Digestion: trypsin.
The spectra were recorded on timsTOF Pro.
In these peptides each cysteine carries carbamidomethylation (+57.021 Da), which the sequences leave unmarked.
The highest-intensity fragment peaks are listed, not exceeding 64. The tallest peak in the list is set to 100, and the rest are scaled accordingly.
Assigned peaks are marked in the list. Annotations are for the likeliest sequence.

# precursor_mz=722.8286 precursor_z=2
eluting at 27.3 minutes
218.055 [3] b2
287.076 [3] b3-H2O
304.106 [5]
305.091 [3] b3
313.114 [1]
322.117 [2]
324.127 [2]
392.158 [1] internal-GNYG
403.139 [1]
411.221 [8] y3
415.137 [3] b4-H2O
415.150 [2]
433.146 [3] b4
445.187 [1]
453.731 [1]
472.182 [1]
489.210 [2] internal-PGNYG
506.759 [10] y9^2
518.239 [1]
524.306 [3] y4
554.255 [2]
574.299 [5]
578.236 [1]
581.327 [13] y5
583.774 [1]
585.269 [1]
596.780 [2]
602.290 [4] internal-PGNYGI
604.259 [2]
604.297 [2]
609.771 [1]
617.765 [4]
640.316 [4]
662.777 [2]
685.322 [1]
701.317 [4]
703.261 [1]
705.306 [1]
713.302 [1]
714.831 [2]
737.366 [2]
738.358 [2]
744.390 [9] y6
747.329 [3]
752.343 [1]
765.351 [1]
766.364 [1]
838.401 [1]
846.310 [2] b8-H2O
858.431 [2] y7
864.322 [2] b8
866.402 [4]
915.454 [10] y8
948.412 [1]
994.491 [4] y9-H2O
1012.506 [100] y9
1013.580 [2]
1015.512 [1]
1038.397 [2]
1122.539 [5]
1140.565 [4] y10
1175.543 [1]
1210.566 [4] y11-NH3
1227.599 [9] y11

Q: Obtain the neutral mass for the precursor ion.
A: Neutral mass = 2 × (m/z − 1.00728) = 1443.643 Da.

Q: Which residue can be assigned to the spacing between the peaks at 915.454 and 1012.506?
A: The interval measures 97.052 and matches proline (P), residue mass 97.053.

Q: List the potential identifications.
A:
* GCSQPGNYGIYTK: high

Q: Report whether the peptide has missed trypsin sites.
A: No missed sites.

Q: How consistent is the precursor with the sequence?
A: Compared with the calculated m/z (722.8299), the error amounts to -1.8 ppm.

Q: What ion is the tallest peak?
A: m/z 1012.506 corresponds to y9, i.e. the last 9 residues (PGNYGIYTK), charge 1+.

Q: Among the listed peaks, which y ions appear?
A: y3, y4, y5, y6, y7, y8, y9, y10 and y11.